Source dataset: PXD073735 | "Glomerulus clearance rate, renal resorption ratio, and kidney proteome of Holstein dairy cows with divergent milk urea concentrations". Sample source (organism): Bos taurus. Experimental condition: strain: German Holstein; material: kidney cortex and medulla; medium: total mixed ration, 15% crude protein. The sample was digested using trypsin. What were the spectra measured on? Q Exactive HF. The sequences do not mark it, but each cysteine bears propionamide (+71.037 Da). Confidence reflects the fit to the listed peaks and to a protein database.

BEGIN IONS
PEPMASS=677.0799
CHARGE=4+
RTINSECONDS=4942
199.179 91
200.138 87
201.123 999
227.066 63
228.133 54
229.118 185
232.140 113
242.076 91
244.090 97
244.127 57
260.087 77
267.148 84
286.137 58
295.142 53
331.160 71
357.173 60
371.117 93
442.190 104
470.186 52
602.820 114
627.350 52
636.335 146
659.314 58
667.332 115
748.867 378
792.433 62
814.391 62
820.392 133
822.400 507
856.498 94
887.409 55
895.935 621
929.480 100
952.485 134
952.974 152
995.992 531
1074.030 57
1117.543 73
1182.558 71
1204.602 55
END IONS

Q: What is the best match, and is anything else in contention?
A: {"DLQDSGVSIFFYEFQHRPSSFAK": "high"}

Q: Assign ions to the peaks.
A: a2 at 201.12; y14^2 at 895.94; y16^2 at 995.99; y13^2 at 822.40; y12^2 at 748.87; b2 at 229.12; y6 at 636.34; y15^2 at 952.49; y11^2 at 667.33; y10^2 at 602.82; y8 at 929.48; int(QD) at 244.09; int(DSG-18) at 242.08; y2-18 at 200.14; int(FF-28) at 267.15; int(DSG) at 260.09; y19^2 at 1117.54; int(SGVS) at 331.16; y7 at 792.43; b3 at 357.17; int(SGV) at 244.13; y18^2 at 1074.03; y10 at 1204.60; y14-17^2 at 887.41; int(FF) at 295.14

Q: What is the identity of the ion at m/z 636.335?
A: m/z 636.335 = y6; the last 6 residues (PSSFAK), charge 1+.

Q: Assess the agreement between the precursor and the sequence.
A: Theory gives m/z 677.0803; the error is then -0.6 ppm.

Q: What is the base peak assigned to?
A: m/z 201.123 is labelled a2, which refers to the first 2 residues (DL), charge 1+, minus CO.

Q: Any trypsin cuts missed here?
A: There are none.